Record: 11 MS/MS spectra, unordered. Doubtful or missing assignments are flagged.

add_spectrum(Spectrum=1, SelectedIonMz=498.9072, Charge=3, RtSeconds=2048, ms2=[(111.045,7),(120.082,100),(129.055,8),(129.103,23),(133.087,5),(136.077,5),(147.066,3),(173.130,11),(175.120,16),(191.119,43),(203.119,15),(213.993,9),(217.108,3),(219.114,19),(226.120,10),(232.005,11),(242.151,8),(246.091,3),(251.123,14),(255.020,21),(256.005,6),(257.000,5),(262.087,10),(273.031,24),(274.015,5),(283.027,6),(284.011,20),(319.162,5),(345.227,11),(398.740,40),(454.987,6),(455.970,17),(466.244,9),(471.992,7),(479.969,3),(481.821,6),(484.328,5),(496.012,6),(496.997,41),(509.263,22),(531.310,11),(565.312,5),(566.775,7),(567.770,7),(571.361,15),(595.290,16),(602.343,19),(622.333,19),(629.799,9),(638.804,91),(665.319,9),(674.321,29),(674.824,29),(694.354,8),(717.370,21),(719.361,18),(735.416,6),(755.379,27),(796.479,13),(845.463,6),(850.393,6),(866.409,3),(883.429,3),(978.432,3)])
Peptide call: FASGDGDKDAWAVR (confidence 99%)
Mods: none
Calculated monoisotopic mass: 1493.6899 Da
Labelled peaks: 120.082 is imm F, 175.120 is y1, 191.119 is a2, 219.114 is b2, 345.227 is y3, 509.263 is y9++, 531.310 is y4, 566.775 is y10++, 595.290 is y11++, 602.343 is y5, 629.799 is y12-H2O++, 638.804 is y12++, 665.319 is y13-H2O++, 674.321 is y13++, 674.824 is y13++ M+1, 717.370 is y6, 845.463 is y7

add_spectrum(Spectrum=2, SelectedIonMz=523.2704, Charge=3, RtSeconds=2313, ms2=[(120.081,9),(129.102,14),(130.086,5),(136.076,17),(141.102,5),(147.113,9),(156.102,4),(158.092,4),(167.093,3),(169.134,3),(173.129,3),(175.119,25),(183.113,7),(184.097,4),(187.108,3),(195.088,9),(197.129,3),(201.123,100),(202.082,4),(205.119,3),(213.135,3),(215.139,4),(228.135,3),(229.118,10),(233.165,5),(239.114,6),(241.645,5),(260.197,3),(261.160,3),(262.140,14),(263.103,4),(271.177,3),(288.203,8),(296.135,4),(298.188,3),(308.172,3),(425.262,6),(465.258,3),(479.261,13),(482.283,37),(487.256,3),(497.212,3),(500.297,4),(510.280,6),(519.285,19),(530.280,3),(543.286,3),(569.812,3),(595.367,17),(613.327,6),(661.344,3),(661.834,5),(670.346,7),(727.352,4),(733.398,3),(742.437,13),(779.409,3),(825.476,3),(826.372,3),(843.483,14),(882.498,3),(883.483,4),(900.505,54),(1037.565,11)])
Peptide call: DLNSTHGTFLGHIR (confidence 99%)
Mods: none
Calculated monoisotopic mass: 1566.7903 Da
Labelled peaks: 120.081 is imm F, 158.092 is y1-NH3, 167.093 is internal HG-CO, 175.119 is y1, 195.088 is internal HG, 201.123 is a2, 202.082 is internal NS, 213.135 is y3++, 228.135 is internal LN, 229.118 is b2, 233.165 is internal FL-CO, 239.114 is internal TH, 241.645 is y4++, 261.160 is internal FL, 271.177 is y2-NH3, 288.203 is y2, 296.135 is internal THG, 298.188 is y5++, 308.172 is internal LGH, 425.262 is y3, 465.258 is y4-NH3, 482.283 is y4, 510.280 is y9-H2O++, 519.285 is y9++, 569.812 is y10++, 595.367 is y5, 613.327 is y11++, 661.344 is y12-H2O++, 661.834 is y12-NH3++, 670.346 is y12++, 742.437 is y6, 825.476 is y7-H2O, 826.372 is b8, 843.483 is y7, 882.498 is y8-H2O, 883.483 is y8-NH3, 900.505 is y8, 1037.565 is y9

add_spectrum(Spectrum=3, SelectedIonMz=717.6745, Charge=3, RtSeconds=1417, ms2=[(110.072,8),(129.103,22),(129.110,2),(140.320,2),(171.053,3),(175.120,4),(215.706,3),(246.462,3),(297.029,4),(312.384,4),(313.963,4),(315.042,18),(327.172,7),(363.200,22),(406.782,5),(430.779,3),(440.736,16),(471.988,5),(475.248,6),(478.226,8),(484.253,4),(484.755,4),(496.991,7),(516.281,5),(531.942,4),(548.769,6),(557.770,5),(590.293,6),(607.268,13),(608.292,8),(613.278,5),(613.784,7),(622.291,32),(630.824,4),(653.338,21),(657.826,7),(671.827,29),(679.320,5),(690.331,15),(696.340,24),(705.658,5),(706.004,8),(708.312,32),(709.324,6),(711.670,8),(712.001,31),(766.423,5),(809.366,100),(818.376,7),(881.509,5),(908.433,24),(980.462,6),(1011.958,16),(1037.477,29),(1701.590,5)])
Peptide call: KGTSAAHLNSM[+15.9949]EVTTEDTSR (confidence 99%)
Mods: oxidation on M11
Calculated monoisotopic mass: 2149.9910 Da
Labelled peaks: 110.072 is imm H, 175.120 is y1, 327.172 is b7++, 363.200 is y3, 440.736 is b9++, 475.248 is b10-H2O++, 478.226 is y4, 484.253 is b10++, 484.755 is b10++ M+1, 516.281 is b6, 548.769 is b11-H2O++, 557.770 is b11++, 607.268 is y5, 613.784 is b12-NH3++, 622.291 is b12++, 653.338 is b7, 671.827 is b13++, 696.340 is precursor-CH4SO+++, 708.312 is y6, 711.670 is precursor-H2O+++, 712.001 is precursor-NH3+++, 766.423 is b8, 809.366 is y7, 818.376 is y14++, 908.433 is y8, 1011.958 is y19++, 1037.477 is y9

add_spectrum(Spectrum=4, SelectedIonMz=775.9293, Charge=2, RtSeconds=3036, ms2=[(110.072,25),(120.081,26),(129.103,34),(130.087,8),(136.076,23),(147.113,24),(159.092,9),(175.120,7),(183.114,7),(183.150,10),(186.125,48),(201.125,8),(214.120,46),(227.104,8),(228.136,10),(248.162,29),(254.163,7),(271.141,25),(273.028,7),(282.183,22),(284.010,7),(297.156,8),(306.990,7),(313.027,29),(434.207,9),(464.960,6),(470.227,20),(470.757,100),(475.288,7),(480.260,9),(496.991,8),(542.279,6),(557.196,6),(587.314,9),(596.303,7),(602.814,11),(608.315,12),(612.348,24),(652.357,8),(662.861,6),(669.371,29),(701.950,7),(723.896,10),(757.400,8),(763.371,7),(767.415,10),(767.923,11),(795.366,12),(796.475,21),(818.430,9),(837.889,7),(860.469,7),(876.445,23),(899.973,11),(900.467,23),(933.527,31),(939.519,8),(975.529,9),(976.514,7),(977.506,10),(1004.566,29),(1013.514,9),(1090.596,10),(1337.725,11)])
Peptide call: NVGYLAHAIHQVTK (confidence 99%)
Mods: none
Calculated monoisotopic mass: 1549.8365 Da
Labelled peaks: 110.072 is imm H, 129.103 is y1-H2O, 130.087 is y1-NH3, 136.076 is imm Y, 147.113 is y1, 183.114 is internal VT-H2O, 186.125 is a2, 201.125 is internal VT, 214.120 is b2, 228.136 is internal QV, 248.162 is y2, 271.141 is b3, 434.207 is b4, 475.288 is y4, 602.814 is b11++, 612.348 is y5, 652.357 is b12++, 669.371 is y12++, 767.415 is precursor-NH3++, 767.923 is precursor-NH3++ M+1, 796.475 is y7, 933.527 is y8, 939.519 is b9, 1004.566 is y9, 1337.725 is y12

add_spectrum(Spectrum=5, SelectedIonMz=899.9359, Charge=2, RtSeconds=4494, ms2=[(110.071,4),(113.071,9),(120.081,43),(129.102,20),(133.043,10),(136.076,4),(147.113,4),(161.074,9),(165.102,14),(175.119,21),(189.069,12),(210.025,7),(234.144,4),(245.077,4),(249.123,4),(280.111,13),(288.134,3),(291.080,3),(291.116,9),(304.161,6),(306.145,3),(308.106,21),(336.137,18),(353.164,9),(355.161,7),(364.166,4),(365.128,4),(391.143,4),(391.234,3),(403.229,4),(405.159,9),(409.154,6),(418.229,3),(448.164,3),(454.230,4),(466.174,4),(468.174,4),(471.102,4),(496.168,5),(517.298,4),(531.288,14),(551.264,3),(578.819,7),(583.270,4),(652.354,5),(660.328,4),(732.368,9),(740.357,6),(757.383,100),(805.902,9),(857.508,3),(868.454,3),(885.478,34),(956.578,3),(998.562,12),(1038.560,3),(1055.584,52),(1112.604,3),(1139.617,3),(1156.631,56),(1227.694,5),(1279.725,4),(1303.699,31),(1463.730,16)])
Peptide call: GMFC[+57.0215]FTGLKPEQVER (confidence 99%)
Mods: carbamidomethylation on C4
Calculated monoisotopic mass: 1797.8542 Da
Labelled peaks: 120.081 is imm F, 133.043 is imm C(cam), 161.074 is a2, 175.119 is y1, 189.069 is b2, 249.123 is internal FT, 280.111 is internal FC[+57.0215]-CO, 288.134 is internal FTG-H2O, 304.161 is y2, 306.145 is internal FTG, 308.106 is internal FC[+57.0215], 336.137 is b3, 355.161 is internal PEQ, 391.143 is internal C[+57.0215]FT-H2O, 403.229 is y3, 409.154 is internal C[+57.0215]FT, 454.230 is internal PEQV, 466.174 is internal C[+57.0215]FTG, 468.174 is a4, 496.168 is b4, 531.288 is y4, 578.819 is y10++, 583.270 is internal PEQVE, 652.354 is y11++, 660.328 is y5, 732.368 is y12++, 740.357 is y6-NH3, 757.383 is y6, 805.902 is y13++, 868.454 is y7-NH3, 885.478 is y7, 998.562 is y8, 1038.560 is y9-NH3, 1055.584 is y9, 1156.631 is y10, 1303.699 is y11, 1463.730 is y12

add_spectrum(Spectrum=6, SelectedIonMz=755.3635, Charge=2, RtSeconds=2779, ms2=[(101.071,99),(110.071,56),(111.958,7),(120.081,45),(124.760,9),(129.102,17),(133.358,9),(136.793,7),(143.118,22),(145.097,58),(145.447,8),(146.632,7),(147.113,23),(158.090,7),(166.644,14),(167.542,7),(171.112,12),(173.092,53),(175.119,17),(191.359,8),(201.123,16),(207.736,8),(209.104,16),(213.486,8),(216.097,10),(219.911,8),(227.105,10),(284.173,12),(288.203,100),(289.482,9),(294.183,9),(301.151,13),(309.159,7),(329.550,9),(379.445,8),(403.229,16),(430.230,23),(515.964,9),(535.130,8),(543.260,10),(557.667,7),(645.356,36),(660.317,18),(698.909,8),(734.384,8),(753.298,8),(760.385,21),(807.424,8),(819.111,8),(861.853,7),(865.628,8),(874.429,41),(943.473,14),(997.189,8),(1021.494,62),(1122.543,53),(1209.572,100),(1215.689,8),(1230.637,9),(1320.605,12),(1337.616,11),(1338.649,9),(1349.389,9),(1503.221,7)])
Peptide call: TAQSTFNDLQ[+0.9840]DLR (confidence 99%)
Mods: deamidation on Q10
Calculated monoisotopic mass: 1508.7107 Da
Labelled peaks: 101.071 is imm Q, 120.081 is imm F, 145.097 is a2, 158.090 is y1-NH3, 173.092 is b2, 175.119 is y1, 216.097 is internal QS, 288.203 is y2, 301.151 is b3, 403.229 is y3, 645.356 is y5, 660.317 is y11-H2O++, 760.385 is y6, 874.429 is y7, 1021.494 is y8, 1122.543 is y9, 1209.572 is y10, 1320.605 is y11-NH3

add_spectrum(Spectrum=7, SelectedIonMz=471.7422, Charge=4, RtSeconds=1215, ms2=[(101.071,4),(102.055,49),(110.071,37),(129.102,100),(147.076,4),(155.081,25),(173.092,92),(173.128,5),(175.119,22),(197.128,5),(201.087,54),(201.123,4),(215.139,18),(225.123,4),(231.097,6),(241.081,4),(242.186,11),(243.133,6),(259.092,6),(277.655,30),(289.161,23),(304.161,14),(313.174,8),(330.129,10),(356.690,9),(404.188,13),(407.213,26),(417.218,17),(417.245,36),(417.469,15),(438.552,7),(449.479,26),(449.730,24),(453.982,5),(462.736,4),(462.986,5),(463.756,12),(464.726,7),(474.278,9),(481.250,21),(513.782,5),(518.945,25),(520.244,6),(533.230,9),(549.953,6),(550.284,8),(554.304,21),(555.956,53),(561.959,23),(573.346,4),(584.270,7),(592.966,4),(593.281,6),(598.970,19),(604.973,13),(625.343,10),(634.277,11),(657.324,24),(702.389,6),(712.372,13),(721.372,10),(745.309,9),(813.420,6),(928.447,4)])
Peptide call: AEELKKEQDTSAHLER (confidence 99%)
Mods: none
Calculated monoisotopic mass: 1882.9385 Da
Labelled peaks: 101.071 is imm Q, 102.055 is imm E, 110.071 is imm H, 173.092 is a2, 175.119 is y1, 201.087 is b2, 215.139 is internal EL-CO, 225.123 is internal EL-H2O, 231.097 is internal EE-CO, 241.081 is internal EE-H2O, 242.186 is internal LK, 243.133 is internal EL, 259.092 is internal EE, 277.655 is y4++, 304.161 is y2, 313.174 is y5++, 330.129 is b3, 356.690 is y6++, 407.213 is y7++, 417.245 is y3, 438.552 is y11+++, 453.982 is y15++++, 464.726 is y8++, 481.250 is y12+++, 518.945 is y13+++, 520.244 is y9-NH3++, 554.304 is y4, 561.959 is y14+++, 584.270 is y10-H2O++, 593.281 is y10++, 604.973 is y15+++, 625.343 is y5, 657.324 is y11++, 712.372 is y6, 721.372 is y12++, 813.420 is y7, 928.447 is y8

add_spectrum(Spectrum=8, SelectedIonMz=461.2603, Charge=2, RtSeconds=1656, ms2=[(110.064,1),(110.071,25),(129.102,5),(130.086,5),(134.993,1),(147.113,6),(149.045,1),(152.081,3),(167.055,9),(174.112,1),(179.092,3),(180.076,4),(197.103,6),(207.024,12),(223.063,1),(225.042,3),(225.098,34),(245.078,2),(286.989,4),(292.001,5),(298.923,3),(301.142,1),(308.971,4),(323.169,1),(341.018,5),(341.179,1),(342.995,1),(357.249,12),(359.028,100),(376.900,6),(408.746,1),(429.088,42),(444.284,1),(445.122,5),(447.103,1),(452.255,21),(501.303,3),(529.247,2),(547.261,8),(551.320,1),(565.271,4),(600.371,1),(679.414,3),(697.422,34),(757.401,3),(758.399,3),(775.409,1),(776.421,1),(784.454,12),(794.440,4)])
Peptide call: HSPVGSPLK (confidence 99%)
Mods: none
Calculated monoisotopic mass: 920.5080 Da
Labelled peaks: 110.071 is imm H, 129.102 is y1-H2O, 130.086 is y1-NH3, 147.113 is y1, 197.103 is a2, 225.098 is b2, 341.179 is internal SPVG, 357.249 is y3, 444.284 is y4, 452.255 is precursor-H2O++, 501.303 is y5, 547.261 is b6-H2O, 551.320 is internal PVGSPL, 565.271 is b6, 600.371 is y6, 679.414 is y7-H2O, 697.422 is y7, 757.401 is b8-H2O, 775.409 is b8, 784.454 is y8

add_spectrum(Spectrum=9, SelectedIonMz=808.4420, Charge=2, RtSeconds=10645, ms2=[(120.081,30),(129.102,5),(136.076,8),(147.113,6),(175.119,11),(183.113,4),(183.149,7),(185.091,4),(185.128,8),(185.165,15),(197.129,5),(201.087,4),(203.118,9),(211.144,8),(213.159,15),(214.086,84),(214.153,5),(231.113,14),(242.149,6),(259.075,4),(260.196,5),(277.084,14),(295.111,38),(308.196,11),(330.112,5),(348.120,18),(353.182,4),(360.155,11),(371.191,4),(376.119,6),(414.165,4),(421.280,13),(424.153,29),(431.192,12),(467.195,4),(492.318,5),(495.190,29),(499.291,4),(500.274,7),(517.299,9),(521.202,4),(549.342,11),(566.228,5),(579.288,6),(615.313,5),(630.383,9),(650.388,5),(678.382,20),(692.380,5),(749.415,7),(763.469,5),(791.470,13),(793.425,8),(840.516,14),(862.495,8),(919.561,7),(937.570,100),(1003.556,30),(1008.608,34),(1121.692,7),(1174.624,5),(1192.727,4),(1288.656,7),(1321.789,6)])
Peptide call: FM[+15.9949]EAIAPPLLQELK (confidence 99%)
Mods: oxidation on M2
Calculated monoisotopic mass: 1614.8691 Da
Labelled peaks: 120.081 is imm F, 129.102 is y1-H2O, 147.113 is y1, 183.149 is internal PL-CO, 185.128 is internal AI, 201.087 is internal EA, 211.144 is internal PL, 214.153 is internal LQ-CO, 231.113 is b2-CH4SO, 242.149 is internal LQ, 259.075 is internal M[+15.9949]E-H2O, 260.196 is y2, 277.084 is internal M[+15.9949]E, 295.111 is b2, 308.196 is internal PPL, 330.112 is internal M[+15.9949]EA-H2O, 348.120 is internal M[+15.9949]EA, 353.182 is internal LQE-H2O, 360.155 is b3-CH4SO, 371.191 is internal LQE, 421.280 is internal PPLL, 424.153 is b3, 431.192 is b4-CH4SO, 467.195 is a4, 495.190 is b4, 499.291 is y4-H2O, 500.274 is y4-NH3, 517.299 is y4, 549.342 is internal PPLLQ, 615.313 is b6-CH4SO, 630.383 is y5, 678.382 is internal PPLLQE, 840.516 is y7, 919.561 is y8-H2O, 937.570 is y8, 1008.608 is y9, 1121.692 is y10, 1192.727 is y11

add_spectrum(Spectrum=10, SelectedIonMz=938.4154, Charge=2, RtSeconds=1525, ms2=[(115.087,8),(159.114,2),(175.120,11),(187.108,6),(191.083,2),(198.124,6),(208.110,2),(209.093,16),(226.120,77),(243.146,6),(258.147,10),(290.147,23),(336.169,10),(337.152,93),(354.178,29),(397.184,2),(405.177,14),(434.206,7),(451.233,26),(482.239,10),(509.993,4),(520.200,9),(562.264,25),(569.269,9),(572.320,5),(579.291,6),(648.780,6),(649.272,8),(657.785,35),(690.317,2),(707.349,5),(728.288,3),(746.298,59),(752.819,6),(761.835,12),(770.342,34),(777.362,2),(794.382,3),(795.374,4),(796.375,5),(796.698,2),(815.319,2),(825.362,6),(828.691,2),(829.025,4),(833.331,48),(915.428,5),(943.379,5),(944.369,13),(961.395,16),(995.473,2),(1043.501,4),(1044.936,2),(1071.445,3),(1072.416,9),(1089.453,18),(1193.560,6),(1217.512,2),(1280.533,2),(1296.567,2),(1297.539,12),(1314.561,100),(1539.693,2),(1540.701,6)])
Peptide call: [-17.0265]-QPQPQPQQQSPEDDDR (confidence 99%)
Mods: cyclisation to pyroglutamate on the N-terminus
Calculated monoisotopic mass: 1874.8031 Da
Labelled peaks: 175.120 is y1, 191.083 is b2-H2O, 198.124 is internal PQ-CO, 209.093 is b2, 226.120 is internal PQ, 290.147 is y2, 337.152 is b3, 354.178 is internal QPQ, 405.177 is y3, 434.206 is b4, 451.233 is internal PQPQ, 482.239 is internal QPQQ, 520.200 is y4, 562.264 is b5, 569.269 is internal PQQQS, 579.291 is internal PQPQQ, 648.780 is y11-H2O++, 649.272 is y11-NH3++, 657.785 is y11++, 707.349 is internal PQPQQQ, 728.288 is y6-H2O, 746.298 is y6, 761.835 is y13-NH3++, 770.342 is y13++, 815.319 is y7-H2O, 825.362 is y14-H2O++, 833.331 is y7, 915.428 is b8, 943.379 is y8-H2O, 944.369 is y8-NH3, 961.395 is y8, 1043.501 is b9, 1071.445 is y9-H2O, 1072.416 is y9-NH3, 1089.453 is y9, 1217.512 is y10, 1297.539 is y11-NH3, 1314.561 is y11

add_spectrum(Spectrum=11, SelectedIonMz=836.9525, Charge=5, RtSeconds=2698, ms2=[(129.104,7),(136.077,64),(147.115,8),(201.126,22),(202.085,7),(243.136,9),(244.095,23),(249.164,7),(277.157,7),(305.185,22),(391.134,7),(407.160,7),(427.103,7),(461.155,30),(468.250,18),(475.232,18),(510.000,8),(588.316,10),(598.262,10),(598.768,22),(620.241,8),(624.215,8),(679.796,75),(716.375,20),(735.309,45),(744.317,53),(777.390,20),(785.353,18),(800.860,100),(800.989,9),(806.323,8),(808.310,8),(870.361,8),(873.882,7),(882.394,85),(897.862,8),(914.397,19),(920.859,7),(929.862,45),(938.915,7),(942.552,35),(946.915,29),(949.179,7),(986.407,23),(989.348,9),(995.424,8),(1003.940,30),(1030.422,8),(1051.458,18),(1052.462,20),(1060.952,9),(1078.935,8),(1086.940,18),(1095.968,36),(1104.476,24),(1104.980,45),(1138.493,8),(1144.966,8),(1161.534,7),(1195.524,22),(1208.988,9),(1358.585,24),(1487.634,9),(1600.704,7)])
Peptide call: GKNYYFVSHDQM[+15.9949]MQDISNNEYLEYGSHEDAMYGTK (confidence 50%); else GKNYYFVSHDQMM[+15.9949]QDISNNEYLEYGSHEDAMYGTK (confidence 40%)
The site of the modification is ambiguous.
Labelled peaks (best match): 129.104 is y1-H2O, 136.077 is imm Y, 147.115 is y1, 201.126 is internal IS, 202.085 is internal SN, 243.136 is internal LE, 244.095 is internal DQ, 249.164 is internal YL-CO, 277.157 is internal YL, 305.185 is y3, 391.134 is internal DQM[+15.9949], 407.160 is internal NEY, 468.250 is y4, 598.262 is y11++, 679.796 is y12++, 735.309 is b12-NH3++, 744.317 is y13++, 785.353 is y7, 800.860 is y14++, 873.882 is y15-NH3++, 882.394 is y15++, 914.397 is y8, 946.915 is y16++, 995.424 is y17-NH3++, 1003.940 is y17++, 1051.458 is y9, 1052.462 is y9 M+1, 1060.952 is y18++, 1095.968 is y19-NH3++, 1104.476 is y19++, 1104.980 is y19++ M+1, 1138.493 is y10, 1195.524 is y11, 1358.585 is y12, 1487.634 is y13, 1600.704 is y14

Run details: Origin (species): Homo sapiens. The experiment used HCD for fragmentation.